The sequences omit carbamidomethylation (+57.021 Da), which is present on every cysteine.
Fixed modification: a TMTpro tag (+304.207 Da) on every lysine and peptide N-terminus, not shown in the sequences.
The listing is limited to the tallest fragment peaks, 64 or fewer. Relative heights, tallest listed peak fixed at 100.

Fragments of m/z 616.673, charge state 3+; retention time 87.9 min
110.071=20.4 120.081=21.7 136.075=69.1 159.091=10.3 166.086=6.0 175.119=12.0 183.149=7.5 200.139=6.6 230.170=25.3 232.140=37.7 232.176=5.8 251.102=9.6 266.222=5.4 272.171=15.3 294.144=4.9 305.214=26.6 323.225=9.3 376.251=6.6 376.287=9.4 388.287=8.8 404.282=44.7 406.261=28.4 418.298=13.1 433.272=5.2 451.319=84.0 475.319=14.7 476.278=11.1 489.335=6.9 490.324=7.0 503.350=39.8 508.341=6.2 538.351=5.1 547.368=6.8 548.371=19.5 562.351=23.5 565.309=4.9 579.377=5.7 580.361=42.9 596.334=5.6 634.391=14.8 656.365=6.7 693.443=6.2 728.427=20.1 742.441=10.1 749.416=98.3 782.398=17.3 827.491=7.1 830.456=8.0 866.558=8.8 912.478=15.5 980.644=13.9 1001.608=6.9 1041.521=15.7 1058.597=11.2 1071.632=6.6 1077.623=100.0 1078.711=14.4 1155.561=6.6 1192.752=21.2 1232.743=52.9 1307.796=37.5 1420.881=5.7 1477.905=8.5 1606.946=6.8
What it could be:
- VVMDYENLEK (prob. 0.99)
Modified residues: only the fixed ones
Theoretical neutral mass: 1846.9996 Da
Cleavages seen: 9 of 9
Observed mass: 1846.997 Da
Order not shown by the fragments: none
Matched peaks:
b4: 749.416
y1: 451.319
imm Y: 136.075
b1: 404.282
y2: 580.361
b2: 503.350
cleaved tag: 305.214
y2-H2O: 562.351
b6: 1041.521
b5: 912.478
b3: 634.391
a1: 376.287
b7: 1155.561
y3: 693.443

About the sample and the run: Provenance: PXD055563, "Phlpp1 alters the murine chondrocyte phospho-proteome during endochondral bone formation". The origin of the sample is Mus musculus. Sample details: material: chondrocytes; extract: total protein (unenriched); fraction: 02. Proteolytic enzyme: trypsin. Run on Orbitrap Fusion Lumos.